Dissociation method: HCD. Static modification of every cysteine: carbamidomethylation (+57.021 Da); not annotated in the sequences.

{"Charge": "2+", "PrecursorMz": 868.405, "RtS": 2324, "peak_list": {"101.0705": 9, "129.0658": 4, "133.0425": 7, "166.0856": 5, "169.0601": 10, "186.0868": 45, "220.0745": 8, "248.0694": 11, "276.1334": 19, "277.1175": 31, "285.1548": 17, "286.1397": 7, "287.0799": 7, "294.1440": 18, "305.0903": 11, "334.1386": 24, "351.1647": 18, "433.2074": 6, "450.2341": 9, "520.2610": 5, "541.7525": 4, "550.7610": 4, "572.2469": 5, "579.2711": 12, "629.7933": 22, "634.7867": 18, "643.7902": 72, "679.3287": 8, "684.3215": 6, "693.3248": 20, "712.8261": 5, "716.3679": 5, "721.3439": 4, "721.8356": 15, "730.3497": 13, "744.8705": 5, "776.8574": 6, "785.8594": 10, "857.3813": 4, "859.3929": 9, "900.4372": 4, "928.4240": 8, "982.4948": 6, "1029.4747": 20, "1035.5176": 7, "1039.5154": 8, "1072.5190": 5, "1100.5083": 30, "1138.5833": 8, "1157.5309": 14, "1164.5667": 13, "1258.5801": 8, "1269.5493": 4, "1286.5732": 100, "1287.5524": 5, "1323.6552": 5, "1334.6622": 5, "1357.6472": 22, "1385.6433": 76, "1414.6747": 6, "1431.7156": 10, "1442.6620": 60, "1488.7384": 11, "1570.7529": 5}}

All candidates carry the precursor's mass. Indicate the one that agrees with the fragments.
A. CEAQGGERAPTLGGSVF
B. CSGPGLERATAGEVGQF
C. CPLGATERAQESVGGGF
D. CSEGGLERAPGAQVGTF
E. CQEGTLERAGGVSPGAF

(B)

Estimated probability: 99%
Matched peaks: immonium Q (101.0705), internal AG (129.0658), a1 (133.0425), y1 (166.0856), internal GQ (186.0868), a2 (220.0745), b2 (248.0694), y2-H2O (276.1334), y2-NH3 (277.1175), internal VGQ (285.1548), internal GEV (286.1397), b3-H2O (287.0799), y2 (294.1440), b3 (305.0903), y3-NH3 (334.1386), y3 (351.1647), y4-NH3 (433.2074), y4 (450.2341), b11-H2O^2+ (541.7525), b11^2+ (550.7610), b6 (572.2469), y5 (579.2711), b13-H2O^2+ (634.7867), b13^2+ (643.7902), b14-H2O^2+ (684.3215), b14^2+ (693.3248), b15-H2O^2+ (712.8261), y14^2+ (716.3679), b15^2+ (721.8356), y15^2+ (744.8705), b16-H2O^2+ (776.8574), b16^2+ (785.8594), prec-H2O^2+ (859.3929), a9 (900.4372), b9 (928.4240), b10 (1029.4747), y10 (1035.5176), a11 (1072.5190), b11 (1100.5083), b12 (1157.5309), y11 (1164.5667), a13 (1258.5801), b13-NH3 (1269.5493), b13 (1286.5732), y13 (1334.6622), a14 (1357.6472), b14 (1385.6433), a15 (1414.6747), y14 (1431.7156), b15 (1442.6620), y15 (1488.7384)